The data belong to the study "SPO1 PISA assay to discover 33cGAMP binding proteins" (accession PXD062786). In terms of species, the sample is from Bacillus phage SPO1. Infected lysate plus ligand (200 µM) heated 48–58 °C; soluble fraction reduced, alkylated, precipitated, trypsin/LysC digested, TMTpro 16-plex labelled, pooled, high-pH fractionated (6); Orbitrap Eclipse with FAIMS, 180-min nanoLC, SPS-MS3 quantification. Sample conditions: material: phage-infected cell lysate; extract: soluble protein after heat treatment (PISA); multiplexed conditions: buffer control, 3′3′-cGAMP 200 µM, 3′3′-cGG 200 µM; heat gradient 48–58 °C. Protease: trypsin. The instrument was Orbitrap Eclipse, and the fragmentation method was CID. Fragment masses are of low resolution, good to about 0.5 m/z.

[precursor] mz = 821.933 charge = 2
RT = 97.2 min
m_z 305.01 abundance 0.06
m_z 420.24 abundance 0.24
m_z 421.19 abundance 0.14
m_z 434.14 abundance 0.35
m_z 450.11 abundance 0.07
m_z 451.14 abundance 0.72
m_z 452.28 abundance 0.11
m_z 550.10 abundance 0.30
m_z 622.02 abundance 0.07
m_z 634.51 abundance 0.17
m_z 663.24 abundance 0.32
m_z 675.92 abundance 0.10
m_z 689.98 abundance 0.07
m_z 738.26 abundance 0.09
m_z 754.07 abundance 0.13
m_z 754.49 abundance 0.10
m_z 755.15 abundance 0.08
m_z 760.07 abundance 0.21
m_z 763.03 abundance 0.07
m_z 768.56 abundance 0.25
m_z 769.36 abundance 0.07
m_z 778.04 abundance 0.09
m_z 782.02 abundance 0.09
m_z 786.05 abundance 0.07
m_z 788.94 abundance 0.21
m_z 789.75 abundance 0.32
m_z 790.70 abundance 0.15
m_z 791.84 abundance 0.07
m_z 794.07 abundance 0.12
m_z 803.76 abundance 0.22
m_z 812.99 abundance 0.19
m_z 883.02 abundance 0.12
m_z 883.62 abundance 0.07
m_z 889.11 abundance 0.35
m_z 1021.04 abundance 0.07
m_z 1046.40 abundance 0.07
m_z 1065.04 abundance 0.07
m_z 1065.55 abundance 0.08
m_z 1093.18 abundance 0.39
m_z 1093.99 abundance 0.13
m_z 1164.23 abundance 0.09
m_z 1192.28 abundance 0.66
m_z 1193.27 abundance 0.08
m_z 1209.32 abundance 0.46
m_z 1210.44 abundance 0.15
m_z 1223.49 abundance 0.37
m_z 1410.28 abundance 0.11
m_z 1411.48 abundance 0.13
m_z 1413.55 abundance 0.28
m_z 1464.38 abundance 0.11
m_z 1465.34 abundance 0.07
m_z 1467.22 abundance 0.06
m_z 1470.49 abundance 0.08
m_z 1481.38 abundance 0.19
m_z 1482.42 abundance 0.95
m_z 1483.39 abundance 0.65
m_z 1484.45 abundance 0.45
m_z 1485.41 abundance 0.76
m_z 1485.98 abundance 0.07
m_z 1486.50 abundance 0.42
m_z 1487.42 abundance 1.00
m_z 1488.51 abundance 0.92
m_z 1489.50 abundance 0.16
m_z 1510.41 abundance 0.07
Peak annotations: 451.14 [y1+], 550.10 [y2+], 1046.40 [y6+], 1209.32 [y7+], 434.14 [b1+], 760.07 [b3+], 889.11 [b4+], 1093.18 [b6+], 1192.28 [b7+], 812.99 [prec-H2O++], 452.28 [y1+ isotope], 1093.99 [b6+ isotope], 1193.27 [b7+ isotope], 1210.44 [y7+ isotope]
Top hit: (tmtpro)-EYM(diox)EGFVK(tmtpro) (0.90)
Molecular formula: C62[13C]14H117N11[15N]4O22S; Monoisotopic mass: 1641.8569 Da; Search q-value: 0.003; Precursor neutral mass: 1641.851 Da